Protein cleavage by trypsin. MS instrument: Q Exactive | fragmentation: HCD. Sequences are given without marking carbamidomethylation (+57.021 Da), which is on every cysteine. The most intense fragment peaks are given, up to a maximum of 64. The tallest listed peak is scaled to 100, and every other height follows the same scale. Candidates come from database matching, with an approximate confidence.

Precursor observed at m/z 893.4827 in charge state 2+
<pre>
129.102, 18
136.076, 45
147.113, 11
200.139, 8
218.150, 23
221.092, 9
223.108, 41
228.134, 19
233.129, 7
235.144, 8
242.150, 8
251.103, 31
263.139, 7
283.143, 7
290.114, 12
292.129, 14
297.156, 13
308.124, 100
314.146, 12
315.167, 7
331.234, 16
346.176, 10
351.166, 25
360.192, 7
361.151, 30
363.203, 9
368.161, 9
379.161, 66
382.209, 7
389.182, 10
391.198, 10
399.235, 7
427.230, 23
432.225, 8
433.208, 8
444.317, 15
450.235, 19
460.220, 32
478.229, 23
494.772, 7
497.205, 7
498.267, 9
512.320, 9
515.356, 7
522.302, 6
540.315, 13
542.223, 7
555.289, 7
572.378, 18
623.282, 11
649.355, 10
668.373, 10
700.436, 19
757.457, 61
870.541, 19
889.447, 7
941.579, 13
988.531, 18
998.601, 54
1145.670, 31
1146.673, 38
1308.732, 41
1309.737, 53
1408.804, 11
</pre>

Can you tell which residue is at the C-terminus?
It is lysine (K).

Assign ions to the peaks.
147.113	y1 +K
218.150	y2 +A
331.234	y3 +I
444.317	y4 +L
515.356	y5 +A
572.378	y6 +G
700.436	y8 +GA
757.457	y9 +G
870.541	y10 +I
941.579	y11 +A
998.601	y12 +G
1145.670	y13 +F
1308.732	y14 +Y
251.103	b2 +SY
308.124	b3 +G
379.161	b4 +A
478.229	b5 +V
129.102	y1-H2O
200.139	y2-H2O
290.114	b3-H2O
361.151	b4-H2O
460.220	b5-H2O
623.282	b6-H2O
223.108	a2
351.166	a4
450.235	a5
221.092	internal-YG
228.134	internal-GAV
235.144	internal-VY-CO
242.150	internal-GAI
263.139	internal-VY
292.129	internal-YGA
368.161	internal-YFG
391.198	internal-YGAV
136.076	imm Y
1146.673	y13 iso1
1309.737	y14 iso1

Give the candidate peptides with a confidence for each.
1. SYGAVYFGAIGGAGALIAK | 0.99